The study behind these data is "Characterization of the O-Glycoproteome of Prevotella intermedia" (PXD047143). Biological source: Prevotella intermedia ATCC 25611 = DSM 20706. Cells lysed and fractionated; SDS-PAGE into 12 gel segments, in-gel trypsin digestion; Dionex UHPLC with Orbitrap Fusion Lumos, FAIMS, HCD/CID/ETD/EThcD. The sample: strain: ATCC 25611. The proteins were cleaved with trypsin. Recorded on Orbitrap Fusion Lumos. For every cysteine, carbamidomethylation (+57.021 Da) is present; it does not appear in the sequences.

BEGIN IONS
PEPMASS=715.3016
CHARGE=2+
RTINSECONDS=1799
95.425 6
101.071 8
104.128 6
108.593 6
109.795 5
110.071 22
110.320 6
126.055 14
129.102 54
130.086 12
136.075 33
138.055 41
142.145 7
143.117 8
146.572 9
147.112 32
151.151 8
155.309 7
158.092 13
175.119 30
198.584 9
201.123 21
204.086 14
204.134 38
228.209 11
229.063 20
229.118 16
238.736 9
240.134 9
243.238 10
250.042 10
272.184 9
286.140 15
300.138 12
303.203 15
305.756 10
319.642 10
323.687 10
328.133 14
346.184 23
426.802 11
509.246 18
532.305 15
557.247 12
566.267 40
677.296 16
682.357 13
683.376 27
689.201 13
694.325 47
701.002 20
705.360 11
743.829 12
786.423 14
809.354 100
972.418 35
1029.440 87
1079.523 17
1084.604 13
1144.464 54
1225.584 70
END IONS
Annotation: 175.119 y1 +R | 346.184 y3 +GN | 509.246 y4 +Y | 566.267 y5 +G | 694.325 y6 +Q | 809.354 y7 +D | 972.418 y8 +Y | 1029.440 y9 +G | 1144.464 y10 +D | 286.140 b3 +GDL | 158.092 y1-NH3 | 677.296 y6-NH3 | 201.123 int(DL-CO) | 229.118 int(DL) | 101.071 immonium Q | 136.075 immonium Y
Top hit: GDLDGYDQGYGNR
How sure: 0.99
Modifications: none; Explained intensity: 44%; Cleavages seen: 9 of 12; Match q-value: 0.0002; Termini: one end was not made by the enzyme; Order not fixed by the main ion series: G1-L3, G11-N12